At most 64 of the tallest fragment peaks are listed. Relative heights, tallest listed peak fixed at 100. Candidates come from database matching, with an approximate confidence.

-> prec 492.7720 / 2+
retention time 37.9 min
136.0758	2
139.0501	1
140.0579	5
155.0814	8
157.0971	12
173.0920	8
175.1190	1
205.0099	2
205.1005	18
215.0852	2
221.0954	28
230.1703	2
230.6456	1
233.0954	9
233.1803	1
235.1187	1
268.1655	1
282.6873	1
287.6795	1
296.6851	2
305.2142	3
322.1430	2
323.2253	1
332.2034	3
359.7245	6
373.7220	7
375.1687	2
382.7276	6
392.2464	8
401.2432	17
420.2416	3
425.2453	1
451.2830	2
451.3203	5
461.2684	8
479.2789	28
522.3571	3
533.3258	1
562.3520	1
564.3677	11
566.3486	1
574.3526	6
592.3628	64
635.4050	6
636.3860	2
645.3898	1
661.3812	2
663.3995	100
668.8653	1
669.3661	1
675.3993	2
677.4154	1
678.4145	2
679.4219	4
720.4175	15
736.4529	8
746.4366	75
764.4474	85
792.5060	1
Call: [TMTpro]-SSLATMA
Confidence in the match: 0.98
Mods: a TMTpro tag on the N-terminus | Intensity explained: 80% | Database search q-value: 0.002 | Protein: 2-oxoglutarate dehydrogenase complex component E1 (Ogdh, Q60597) | Protein positions: 102-108 | Measured neutral mass: 983.529 Da | Cleavage: one end was not made by the enzyme
Peak identities: 663.40 b4 | 764.45 b5 | 746.44 b5-18 | 592.36 b3 | 221.10 y2 | 479.28 b2 | 205.10 int TM-28 | 564.37 a3 | 233.10 int TM | 173.09 int AT | 392.25 b1 | 461.27 b2-18 | 736.45 a5 | 155.08 int AT-18 | 574.35 b3-18 | 635.41 a4 | 305.21 tag ion | 322.14 y3 | 451.28 a2 | 375.17 y4-18 | 215.09 int TM-18 | 645.39 b4-18

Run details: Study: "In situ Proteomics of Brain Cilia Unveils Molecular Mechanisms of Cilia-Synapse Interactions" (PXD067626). This sample is of Mus musculus origin. Cleavage enzyme: trypsin. Peptide fragmentation: HCD.